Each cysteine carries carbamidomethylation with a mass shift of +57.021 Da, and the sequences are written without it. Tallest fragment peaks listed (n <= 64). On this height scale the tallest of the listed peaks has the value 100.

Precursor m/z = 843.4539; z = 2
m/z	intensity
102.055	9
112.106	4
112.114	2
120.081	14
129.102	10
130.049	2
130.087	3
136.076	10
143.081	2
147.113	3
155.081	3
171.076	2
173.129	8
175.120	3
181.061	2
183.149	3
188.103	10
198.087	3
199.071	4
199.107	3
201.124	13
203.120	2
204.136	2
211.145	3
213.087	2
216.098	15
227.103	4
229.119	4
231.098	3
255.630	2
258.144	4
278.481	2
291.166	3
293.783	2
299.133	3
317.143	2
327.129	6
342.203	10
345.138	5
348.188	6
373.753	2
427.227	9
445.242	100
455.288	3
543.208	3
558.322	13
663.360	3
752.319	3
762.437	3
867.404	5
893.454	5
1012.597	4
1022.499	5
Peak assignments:
y(1) +K	147.113
y(2) +G	204.136
y(3) +S	291.166
y(4) +G	348.188
y(5) +P	445.242
y(6) +L	558.322
y(10)	1012.597
b(2) +NT	216.098
b(3) +E	345.138
y(1)-H2O	129.102
y(1)-NH3	130.087
y(5)-H2O	427.227
b(2)-H2O	198.087
b(2)-NH3	199.071
b(3)-H2O	327.129
b(5)-H2O	543.208
a(2)	188.103
a(3)	317.143
PG internal	155.081
SL-CO internal	173.129
LP-CO internal	183.149
SL internal	201.124
LP internal	211.145
TE-H2O internal	213.087
LD internal	229.119
TE internal	231.098
PGSG internal	299.133
LLD internal	342.203
LLDL internal	455.288
imm. E	102.055
Peptide call: NTEESLLDLLLPGSGK
Assignment confidence: 0.99
Competing matches: none close
Molecular formula: C73H124N18O27; Monoisotopic mass: 1684.8883 Da; Precursor mass error: +2.9 ppm; Backbone bonds with an ion: 9 of 15; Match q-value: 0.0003

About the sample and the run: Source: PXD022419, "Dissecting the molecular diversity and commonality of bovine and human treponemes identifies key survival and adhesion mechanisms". Sample details: organism: Treponema pedis; material: cell pellet. Enzyme: trypsin. The mass spectrometer used for acquisition was Q Exactive.